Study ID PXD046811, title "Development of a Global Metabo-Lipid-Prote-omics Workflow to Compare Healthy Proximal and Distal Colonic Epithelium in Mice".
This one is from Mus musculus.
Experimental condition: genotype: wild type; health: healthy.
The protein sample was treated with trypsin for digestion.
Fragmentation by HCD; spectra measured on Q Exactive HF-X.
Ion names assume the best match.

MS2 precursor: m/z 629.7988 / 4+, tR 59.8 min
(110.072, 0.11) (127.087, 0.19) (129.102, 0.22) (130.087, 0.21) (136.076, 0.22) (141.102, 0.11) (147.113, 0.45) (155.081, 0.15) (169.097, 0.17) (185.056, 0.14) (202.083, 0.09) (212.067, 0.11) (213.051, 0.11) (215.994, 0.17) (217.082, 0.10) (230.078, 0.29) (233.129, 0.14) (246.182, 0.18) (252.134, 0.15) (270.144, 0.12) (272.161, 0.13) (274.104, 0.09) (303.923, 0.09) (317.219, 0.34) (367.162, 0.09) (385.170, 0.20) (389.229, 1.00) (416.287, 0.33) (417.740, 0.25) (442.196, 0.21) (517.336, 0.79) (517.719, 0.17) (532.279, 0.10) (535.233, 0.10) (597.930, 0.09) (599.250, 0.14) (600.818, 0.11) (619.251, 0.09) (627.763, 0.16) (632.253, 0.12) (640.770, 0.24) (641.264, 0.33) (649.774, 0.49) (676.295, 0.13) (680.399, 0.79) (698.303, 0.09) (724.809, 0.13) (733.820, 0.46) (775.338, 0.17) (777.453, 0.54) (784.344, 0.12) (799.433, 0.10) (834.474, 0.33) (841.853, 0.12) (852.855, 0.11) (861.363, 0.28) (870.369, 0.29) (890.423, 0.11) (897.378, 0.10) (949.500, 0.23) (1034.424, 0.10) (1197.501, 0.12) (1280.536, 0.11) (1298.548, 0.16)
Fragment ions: 147.113 -> y(1)+ | 246.182 -> y(2)+ | 317.219 -> y(3)+ | 416.287 -> y(4)+ | 517.336 -> y(5)+ | 680.399 -> y(6)+ | 777.453 -> y(7)+ | 389.229 -> y(7)++ | 834.474 -> y(8)+ | 417.740 -> y(8)++ | 949.500 -> y(9)+ | 230.078 -> b(2)+ | 897.378 -> b(9)+ | 1034.424 -> b(10)+ | 517.719 -> b(10)++ | 1197.501 -> b(11)+ | 599.250 -> b(11)++ | 1298.548 -> b(12)+ | 649.774 -> b(12)++ | 698.303 -> b(13)++ | 733.820 -> b(14)++ | 784.344 -> b(15)++ | 841.853 -> b(16)++ | 870.369 -> b(17)++ | 129.102 -> y(1)-H2O+ | 130.087 -> y(1)-NH3+ | 600.818 -> y(12)-H2O++ | 212.067 -> b(2)-H2O+ | 213.051 -> b(2)-NH3+ | 1280.536 -> b(12)-H2O+ | 640.770 -> b(12)-H2O++ | 641.264 -> b(12)-NH3++ | 724.809 -> b(14)-H2O++ | 775.338 -> b(15)-H2O++ | 861.363 -> b(17)-H2O++ | 202.083 -> a(2)+ | 127.087 -> int GP-CO | 141.102 -> int PA-CO | 155.081 -> int GP | 169.097 -> int PA | 217.082 -> int TD | 252.134 -> int TPA-H2O | 270.144 -> int TPA | 272.161 -> int TVA | 274.104 -> int DGT | 385.170 -> int PATD | 442.196 -> int PATDG | 532.279 -> int PYTVA | 110.072 -> Imm-H | 136.076 -> Imm-Y
Leading candidate: DNGDGTHTVHYTPATDGPYTVAVK, confident, 99%
Mods: none
Formula: C109H162N30O39
Backbone bonds with an ion: 16 of 23
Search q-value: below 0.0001
Protein match: Filamin-C (Flnc, Q8VHX6)
Protein's organism: Mus musculus
Order not shown by the fragments: D1-N2, G3-V9